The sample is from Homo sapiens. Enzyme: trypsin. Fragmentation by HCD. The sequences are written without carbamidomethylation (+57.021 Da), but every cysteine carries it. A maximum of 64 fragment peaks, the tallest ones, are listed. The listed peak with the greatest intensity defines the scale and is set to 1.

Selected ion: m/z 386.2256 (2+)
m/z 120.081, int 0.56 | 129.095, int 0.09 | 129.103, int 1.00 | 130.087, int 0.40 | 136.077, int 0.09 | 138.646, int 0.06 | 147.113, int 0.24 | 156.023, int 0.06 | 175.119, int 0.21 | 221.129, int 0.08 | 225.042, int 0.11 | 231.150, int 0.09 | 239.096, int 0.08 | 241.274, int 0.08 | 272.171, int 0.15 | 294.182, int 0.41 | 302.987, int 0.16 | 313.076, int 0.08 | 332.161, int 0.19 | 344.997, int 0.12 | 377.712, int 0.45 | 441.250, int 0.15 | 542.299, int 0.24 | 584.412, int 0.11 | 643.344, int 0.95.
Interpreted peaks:
* 147.113 = y1
* 294.182 = y2
* 441.250 = y3
* 542.299 = y4
* 643.344 = y5
* 129.103 = y1-18
* 130.087 = y1-17
* 377.712 = prec-17^2
* 120.081 = imm F
Candidate peptides:
1. KTTFFK (firm)
Calculated mass: 770.4327 Da; Explained intensity: 71%; Organism: Homo sapiens; Neutral mass: 770.437 Da; Residues whose order the peaks leave open: none